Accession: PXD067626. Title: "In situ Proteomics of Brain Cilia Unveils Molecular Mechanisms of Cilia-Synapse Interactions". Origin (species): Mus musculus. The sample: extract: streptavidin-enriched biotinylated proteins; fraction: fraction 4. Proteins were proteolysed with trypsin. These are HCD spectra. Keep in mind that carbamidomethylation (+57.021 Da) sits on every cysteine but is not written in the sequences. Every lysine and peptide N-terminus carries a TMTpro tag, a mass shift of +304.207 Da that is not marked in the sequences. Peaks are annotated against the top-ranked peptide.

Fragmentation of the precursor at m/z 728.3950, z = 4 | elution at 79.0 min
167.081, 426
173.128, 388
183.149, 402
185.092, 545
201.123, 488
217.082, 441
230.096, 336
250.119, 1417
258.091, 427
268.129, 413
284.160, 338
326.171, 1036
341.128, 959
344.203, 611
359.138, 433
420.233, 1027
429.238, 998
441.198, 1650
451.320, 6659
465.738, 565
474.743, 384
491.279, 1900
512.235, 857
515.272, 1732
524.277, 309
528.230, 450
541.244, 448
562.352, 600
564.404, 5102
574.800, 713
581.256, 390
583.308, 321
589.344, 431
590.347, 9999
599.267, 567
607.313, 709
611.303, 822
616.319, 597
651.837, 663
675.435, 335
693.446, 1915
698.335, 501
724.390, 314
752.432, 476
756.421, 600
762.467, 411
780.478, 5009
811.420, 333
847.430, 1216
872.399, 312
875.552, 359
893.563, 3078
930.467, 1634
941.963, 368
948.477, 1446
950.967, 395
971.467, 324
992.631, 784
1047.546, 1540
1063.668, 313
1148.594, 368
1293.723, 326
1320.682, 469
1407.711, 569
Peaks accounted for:
| m/z | ion |
|---|---|
| 451.32 | y1 +K |
| 564.40 | y2 +L |
| 693.45 | y3 +E |
| 780.48 | y4 +S |
| 893.56 | y5 +L |
| 992.63 | y6 +V |
| 1063.67 | y7 +A |
| 1293.72 | y9 +DD |
| 752.43 | y11(2+) +PL |
| 491.28 | b2 +GE |
| 590.35 | b3 +V |
| 847.43 | b5 +PC |
| 948.48 | b6 +T |
| 1047.55 | b7 +V |
| 1148.59 | b8 +T |
| 1320.68 | b10 +TA |
| 1407.71 | b11 +S |
| 675.44 | y3-H2O |
| 762.47 | y4-H2O |
| 875.55 | y5-H2O |
| 930.47 | b6-H2O |
| 562.35 | a3 |
| 167.08 | int. SP-H2O |
| 173.13 | int. TV-CO |
| 185.09 | int. SP |
| 201.12 | int. TV |
| 217.08 | int. SE |
| 230.10 | int. PC-CO |
| 258.09 | int. PC |
| 326.17 | int. EVP |
| 341.13 | int. PCT-H2O |
| 359.14 | int. PCT |
| 441.20 | int. PLDD |
| 512.24 | int. PLDDA |
| 611.30 | int. PLDDAV |
Peptide: GEVPCTVTTASPLDDAVLSELK
Certainty: confident, 99%
PTMs: only the fixed ones; Chemical formula: C114[13C]14H214N26[15N]4O43S; Calculated mass: 2909.5553 Da; Matched intensity: 76%; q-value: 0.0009; Neutral mass: 2909.551 Da